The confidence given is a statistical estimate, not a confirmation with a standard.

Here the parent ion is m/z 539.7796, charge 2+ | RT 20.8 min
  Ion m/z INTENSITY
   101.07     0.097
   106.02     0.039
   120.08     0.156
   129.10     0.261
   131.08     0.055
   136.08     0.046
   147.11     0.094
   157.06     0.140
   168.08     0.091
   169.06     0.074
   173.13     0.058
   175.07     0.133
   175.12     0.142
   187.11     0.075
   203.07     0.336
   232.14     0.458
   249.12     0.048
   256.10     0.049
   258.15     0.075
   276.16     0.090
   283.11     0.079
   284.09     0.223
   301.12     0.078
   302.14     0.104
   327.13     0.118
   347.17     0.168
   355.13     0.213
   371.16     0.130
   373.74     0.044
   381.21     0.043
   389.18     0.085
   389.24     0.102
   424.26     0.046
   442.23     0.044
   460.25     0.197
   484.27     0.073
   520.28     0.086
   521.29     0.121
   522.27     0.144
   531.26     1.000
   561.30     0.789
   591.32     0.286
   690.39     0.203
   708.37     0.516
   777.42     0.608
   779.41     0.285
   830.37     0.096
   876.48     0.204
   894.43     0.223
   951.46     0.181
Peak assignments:
y1-H2O 129.10
y1 147.11
a2 175.07
b2 203.07
y2-H2O 258.15
y2 276.16
b3 302.14
b4-H2O 371.16
y3 389.24
y4 520.28
p-NH3++ 531.26
y5 591.32
y6 690.39
y7 777.42
y8 876.48
Peptide candidates:
* SDVSVAMIEK	0.99
Error: +6.5 ppm
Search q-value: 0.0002
Observed mass: 1077.545 Da
Likely also present: QGDAFTLDGR [z=2] - y1 175.12, y2 232.14, b3 301.12, y3 347.17, y4 460.25, y5 561.30, y6 708.37, y7 779.41, y8 894.43, y9 951.46

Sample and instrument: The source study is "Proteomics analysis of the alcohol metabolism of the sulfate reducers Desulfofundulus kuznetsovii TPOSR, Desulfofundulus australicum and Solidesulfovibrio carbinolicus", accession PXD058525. Recorded for this sample: material: cells; genotype: wild type; treatment: electron donor: ethanol; dose: 20 mM; medium: sulfate basal medium with cobalt and vitamin B12; time: mid-exponential phase. Digestion protease: trypsin. Spectra from Orbitrap Exploris 480, fragmentation method HCD.